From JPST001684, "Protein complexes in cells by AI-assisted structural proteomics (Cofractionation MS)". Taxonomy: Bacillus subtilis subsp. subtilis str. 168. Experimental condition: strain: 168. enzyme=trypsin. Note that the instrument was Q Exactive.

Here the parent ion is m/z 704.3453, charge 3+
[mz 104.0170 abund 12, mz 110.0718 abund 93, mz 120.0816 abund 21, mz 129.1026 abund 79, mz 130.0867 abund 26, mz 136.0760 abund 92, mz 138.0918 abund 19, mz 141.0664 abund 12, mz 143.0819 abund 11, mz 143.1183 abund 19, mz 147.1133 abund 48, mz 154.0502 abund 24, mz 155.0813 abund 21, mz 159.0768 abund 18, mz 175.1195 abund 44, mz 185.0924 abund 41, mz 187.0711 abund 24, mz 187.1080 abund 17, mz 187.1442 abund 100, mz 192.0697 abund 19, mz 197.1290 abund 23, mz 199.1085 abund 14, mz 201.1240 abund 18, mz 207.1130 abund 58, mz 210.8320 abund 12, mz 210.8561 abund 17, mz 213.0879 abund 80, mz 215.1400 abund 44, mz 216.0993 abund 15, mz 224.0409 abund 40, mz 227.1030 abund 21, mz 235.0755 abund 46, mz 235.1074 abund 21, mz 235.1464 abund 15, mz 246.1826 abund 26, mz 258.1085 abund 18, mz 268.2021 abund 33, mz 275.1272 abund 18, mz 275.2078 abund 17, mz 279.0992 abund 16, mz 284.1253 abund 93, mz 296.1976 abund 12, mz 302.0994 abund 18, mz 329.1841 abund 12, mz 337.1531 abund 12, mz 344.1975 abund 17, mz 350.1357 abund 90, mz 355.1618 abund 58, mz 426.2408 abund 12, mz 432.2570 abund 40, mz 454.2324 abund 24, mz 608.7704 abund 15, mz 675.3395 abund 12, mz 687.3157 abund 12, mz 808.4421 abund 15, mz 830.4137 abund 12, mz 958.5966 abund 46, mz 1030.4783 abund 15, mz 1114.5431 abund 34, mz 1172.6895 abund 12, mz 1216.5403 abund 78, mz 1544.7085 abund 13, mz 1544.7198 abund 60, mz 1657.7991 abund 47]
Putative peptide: PDAAVITNIGESHMQDLGSR
Confidence: 99%
Modifications: none
Monoisotopic mass: 2110.0113 Da
Mass error: +1.3 ppm
Intensity explained: 34%
Bond coverage: 10 of 19
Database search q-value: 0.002
Peptide ends: one end was not made by the enzyme
Stretches of unproven order: P1-D2, T7-I9, G10-E11, S12-M14, Q15-D16, L17-S19
Fragment annotation:
110.0718	imm H
284.1253	b3
213.0879	b2
1216.5403	y11
355.1618	b4
1657.7991	y15
175.1195	y1
185.0924	a2
432.2570	y4
454.2324	b5
258.1085	internal DAA
608.7704	y11²⁺
1030.4783	y9
1544.7085	y14
329.1841	internal ITN
337.1531	b4-H2O
675.3395	y6